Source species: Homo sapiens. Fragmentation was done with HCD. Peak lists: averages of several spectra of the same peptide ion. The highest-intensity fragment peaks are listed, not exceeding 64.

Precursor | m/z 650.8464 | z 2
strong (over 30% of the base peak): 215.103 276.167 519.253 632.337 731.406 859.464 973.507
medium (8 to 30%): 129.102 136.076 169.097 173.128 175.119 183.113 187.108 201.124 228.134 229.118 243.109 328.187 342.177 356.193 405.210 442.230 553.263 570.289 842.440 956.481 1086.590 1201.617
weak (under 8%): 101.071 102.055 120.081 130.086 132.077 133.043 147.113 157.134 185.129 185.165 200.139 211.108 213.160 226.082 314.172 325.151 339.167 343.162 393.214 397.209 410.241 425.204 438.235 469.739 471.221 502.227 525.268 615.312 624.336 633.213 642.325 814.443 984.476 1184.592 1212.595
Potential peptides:
  VDLNQVLNETR (confidence 0.99)
Matched intensity: 79% | Backbone bonds with an ion: 10 of 10 | Order taken from the database: none
Assigned peaks:
175.12  y1+
276.17  y2+
405.21  y3+
519.25  y4+
632.34  y5+
731.41  y6+
859.46  y7+
973.51  y8+
1086.59  y9+
1201.62  y10+
215.10  b2+
328.19  b3+
442.23  b4+
570.29  b5+
502.23  y4-NH3+
615.31  y5-NH3+
842.44  y7-NH3+
956.48  y8-NH3+
1184.59  y10-NH3+
425.20  b4-NH3+
553.26  b5-NH3+
187.11  a2+
185.17  int VL-CO
200.14  int LN-CO
201.12  int DL-CO
213.16  int VL
228.13  int LN
229.12  int DL
243.11  int NQ
342.18  int NQV
343.16  int DLN
356.19  int LNQ
471.22  int DLNQ
101.07  imm. Q
102.06  imm. E